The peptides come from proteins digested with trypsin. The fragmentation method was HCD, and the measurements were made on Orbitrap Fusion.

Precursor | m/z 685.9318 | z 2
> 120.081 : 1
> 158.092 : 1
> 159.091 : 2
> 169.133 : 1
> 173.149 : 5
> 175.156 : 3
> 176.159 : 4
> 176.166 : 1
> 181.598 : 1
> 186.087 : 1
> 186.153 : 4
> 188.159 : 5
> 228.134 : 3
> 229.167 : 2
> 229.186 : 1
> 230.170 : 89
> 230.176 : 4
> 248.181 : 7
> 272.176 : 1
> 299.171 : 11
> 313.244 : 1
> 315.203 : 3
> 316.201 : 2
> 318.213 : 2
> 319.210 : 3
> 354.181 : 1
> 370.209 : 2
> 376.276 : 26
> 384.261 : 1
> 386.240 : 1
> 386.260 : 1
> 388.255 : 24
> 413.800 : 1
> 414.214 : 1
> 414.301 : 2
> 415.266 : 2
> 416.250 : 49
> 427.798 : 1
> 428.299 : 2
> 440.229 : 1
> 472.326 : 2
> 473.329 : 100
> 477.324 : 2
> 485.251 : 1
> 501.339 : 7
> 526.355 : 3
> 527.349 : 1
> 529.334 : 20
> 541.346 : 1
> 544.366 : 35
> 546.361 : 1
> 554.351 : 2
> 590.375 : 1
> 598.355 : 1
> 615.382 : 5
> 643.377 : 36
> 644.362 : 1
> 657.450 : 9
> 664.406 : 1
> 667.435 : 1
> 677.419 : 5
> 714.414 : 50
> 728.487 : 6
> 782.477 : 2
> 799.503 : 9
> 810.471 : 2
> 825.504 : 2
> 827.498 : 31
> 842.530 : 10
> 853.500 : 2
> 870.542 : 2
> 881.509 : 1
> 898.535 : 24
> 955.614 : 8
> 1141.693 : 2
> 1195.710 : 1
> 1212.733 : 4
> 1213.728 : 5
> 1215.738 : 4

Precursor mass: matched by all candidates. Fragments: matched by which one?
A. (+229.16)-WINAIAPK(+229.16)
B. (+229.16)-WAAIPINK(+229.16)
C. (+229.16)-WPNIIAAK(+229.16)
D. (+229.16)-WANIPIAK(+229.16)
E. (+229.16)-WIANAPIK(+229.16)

The peptide is (+229.16)-WINAIAPK(+229.16) (A). Matched b and y ions by option: 13 for A, 3 for B, 4 for C, 5 for D and 7 for E.

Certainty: 0.99
Marked peaks: 376.276 y1, 473.329 y2, 544.366 y3, 657.450 y4, 728.487 y5, 842.530 y6, 955.614 y7, 416.250 b1, 529.334 b2, 643.377 b3, 714.414 b4, 827.498 b5, 898.535 b6, 526.355 y3-H2O, 825.504 y6-NH3, 810.471 b5-NH3, 881.509 b6-NH3, 388.255 a1, 501.339 a2, 615.382 a3, 799.503 a5, 870.542 a6, 677.419 precursor-NH3^2, 158.092 int(NA-CO), 186.087 int(NA), 228.134 int(IN), 299.171 int(INA), 370.209 int(NAIA), 159.091 W immonium, 230.170 whole tag